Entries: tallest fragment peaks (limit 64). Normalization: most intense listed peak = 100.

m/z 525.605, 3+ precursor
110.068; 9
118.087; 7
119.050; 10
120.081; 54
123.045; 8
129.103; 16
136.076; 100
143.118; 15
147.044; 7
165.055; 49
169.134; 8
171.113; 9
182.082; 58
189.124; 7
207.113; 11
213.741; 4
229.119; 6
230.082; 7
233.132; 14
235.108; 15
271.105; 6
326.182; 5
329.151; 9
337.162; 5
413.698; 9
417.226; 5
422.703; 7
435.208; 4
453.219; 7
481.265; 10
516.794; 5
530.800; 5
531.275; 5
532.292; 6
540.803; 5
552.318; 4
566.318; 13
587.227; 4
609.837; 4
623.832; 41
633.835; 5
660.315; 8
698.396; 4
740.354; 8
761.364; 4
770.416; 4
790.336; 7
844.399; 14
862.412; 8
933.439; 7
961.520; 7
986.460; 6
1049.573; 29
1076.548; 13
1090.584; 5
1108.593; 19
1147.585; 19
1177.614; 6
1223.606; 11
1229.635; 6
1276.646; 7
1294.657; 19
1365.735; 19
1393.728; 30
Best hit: VADQRKKAYADFY, probability 0.99
Backbone bonds with an ion: 6 of 12
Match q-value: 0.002
Precursor neutral mass: 1573.793 Da
Annotated peaks:
Imm-F: 120.081
Imm-Y: 136.076
a2: 143.118
b2: 171.113
y1: 182.082
internal AY-CO: 207.113
internal AY: 235.108
y2: 329.151
b9++: 530.800
b10++: 566.318
b11++: 623.832
b6: 698.396
b11-NH3: 1229.635
a12: 1365.735
b12: 1393.728

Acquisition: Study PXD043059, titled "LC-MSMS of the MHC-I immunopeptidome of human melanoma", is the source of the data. Organism of origin: Homo sapiens. Conditions of this sample: extract: MHC class I immunoprecipitated peptides. Protease digestion: not performed. Instrument | orbitrap.